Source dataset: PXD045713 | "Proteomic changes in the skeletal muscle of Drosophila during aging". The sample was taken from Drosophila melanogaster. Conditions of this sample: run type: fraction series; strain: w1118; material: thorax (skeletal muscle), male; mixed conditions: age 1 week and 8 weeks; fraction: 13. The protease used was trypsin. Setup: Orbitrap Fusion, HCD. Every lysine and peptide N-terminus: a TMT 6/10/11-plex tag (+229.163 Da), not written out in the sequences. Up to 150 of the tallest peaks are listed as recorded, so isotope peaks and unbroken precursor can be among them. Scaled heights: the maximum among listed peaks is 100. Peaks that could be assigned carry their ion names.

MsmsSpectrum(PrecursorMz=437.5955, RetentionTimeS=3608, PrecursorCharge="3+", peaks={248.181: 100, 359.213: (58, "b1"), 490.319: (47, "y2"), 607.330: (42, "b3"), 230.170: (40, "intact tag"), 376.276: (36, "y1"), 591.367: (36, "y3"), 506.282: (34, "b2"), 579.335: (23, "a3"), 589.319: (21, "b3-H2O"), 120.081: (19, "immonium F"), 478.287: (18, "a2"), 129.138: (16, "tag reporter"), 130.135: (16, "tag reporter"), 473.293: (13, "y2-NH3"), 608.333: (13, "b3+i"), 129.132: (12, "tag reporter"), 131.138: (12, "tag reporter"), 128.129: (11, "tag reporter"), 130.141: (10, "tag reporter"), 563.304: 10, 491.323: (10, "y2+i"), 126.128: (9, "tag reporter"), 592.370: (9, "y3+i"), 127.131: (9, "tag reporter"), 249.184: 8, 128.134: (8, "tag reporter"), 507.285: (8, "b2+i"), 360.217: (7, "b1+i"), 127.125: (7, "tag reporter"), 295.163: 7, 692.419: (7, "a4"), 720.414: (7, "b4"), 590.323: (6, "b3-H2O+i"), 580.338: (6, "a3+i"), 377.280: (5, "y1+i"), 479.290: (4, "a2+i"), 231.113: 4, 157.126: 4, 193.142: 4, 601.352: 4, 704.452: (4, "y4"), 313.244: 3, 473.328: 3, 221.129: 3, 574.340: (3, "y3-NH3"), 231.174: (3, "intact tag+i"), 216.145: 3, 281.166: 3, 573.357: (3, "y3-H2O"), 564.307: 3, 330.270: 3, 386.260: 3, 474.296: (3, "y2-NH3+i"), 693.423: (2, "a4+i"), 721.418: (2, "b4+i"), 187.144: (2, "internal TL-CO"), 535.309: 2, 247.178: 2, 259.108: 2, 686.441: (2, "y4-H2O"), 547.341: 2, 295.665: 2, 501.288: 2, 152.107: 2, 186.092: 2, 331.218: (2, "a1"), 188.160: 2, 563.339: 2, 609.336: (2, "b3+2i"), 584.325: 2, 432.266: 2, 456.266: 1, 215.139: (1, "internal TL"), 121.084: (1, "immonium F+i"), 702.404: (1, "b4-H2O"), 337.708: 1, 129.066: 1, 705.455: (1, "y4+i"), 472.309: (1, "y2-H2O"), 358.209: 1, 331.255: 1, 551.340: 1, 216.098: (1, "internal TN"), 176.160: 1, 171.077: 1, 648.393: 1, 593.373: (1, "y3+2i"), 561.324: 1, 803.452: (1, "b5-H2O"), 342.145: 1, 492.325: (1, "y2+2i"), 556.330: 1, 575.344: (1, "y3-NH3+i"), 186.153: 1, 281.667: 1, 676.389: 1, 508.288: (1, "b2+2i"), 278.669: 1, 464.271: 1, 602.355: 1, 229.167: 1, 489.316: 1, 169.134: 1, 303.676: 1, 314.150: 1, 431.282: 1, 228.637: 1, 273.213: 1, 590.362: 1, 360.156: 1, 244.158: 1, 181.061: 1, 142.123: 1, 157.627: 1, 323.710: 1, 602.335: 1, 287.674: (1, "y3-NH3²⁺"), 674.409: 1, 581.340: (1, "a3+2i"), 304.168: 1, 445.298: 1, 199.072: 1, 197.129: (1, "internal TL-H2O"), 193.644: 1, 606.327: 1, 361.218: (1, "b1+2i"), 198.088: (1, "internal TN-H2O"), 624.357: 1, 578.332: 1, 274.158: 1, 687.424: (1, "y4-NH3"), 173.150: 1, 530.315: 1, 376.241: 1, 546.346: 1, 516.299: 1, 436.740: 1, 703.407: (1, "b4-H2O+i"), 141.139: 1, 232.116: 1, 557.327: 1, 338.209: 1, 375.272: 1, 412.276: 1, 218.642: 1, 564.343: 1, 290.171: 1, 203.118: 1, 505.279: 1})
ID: EFTLTNK [0.75]